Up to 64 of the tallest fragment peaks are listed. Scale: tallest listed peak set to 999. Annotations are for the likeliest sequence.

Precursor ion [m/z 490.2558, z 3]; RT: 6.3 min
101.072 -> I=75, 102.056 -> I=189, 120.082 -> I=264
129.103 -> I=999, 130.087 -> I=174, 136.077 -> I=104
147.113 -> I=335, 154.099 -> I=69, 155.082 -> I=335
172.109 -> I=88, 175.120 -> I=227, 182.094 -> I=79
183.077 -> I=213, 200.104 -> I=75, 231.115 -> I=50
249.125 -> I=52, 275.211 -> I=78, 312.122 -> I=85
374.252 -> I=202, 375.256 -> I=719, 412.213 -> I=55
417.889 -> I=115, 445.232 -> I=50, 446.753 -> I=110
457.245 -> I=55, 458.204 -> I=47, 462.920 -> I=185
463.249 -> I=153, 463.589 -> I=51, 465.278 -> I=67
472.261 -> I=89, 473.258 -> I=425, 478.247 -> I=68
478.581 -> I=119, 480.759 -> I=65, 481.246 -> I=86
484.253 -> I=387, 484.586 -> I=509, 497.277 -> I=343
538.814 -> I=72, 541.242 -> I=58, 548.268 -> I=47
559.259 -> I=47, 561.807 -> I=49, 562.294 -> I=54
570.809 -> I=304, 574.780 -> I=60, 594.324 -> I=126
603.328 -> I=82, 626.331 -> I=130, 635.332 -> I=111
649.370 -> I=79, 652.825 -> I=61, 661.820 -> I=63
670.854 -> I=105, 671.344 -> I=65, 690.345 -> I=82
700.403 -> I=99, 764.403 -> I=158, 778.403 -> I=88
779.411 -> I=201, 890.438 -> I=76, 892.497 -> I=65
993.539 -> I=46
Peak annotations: y1 at 147.113, y2 at 275.211, y5 at 649.370, y6 at 764.403, y7 at 892.497, y7^2 at 446.753, y8 at 993.539, y8^2 at 497.277, y9^2 at 570.809, y10^2 at 635.332, y11^2 at 670.854, b2 at 200.104, b9^2 at 541.242, b11^2 at 661.820, y1-H2O at 129.103, y1-NH3 at 130.087, y6-CH4SO at 700.403, y8-CH4SO^2 at 465.278, y9-CH4SO^2 at 538.814, y9-H2O^2 at 561.807, y9-NH3^2 at 562.294, y10-H2O^2 at 626.331, b2-H2O at 182.094, b2-NH3 at 183.077, b3-NH3 at 312.122, b4-H2O at 458.204, b5-H2O at 559.259, b11-H2O^2 at 652.825, a1 at 101.072, a2 at 172.109, prec-H2O^3 at 484.253, prec-NH3^3 at 484.586, int. FT-H2O at 231.115, int. FT at 249.125, E immonium at 102.056, F immonium at 120.082
Leading candidate: QAEFTKDM[Oxidation]NLKK
Match probability: 99%
Modifications: oxidation on M8
Error: +4.4 ppm
Explained intensity: 59%
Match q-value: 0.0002
Protein: Flotillin, C-terminal domain protein (DEACI_0823, A0A8S0WWC2)
Observed mass: 1467.746 Da

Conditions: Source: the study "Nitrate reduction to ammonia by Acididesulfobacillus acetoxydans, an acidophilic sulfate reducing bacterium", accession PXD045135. The specimen is from Acididesulfobacillus acetoxydans. Conditions of this sample: strain: DSM 29876; material: cells; medium: anoxic basal medium with glycerol and yeast extract; time: mid-exponential phase; treatment: sulfate as electron acceptor (20 mM sulfate). The protein sample was treated with trypsin for digestion. These are HCD spectra acquired on Orbitrap Exploris 480.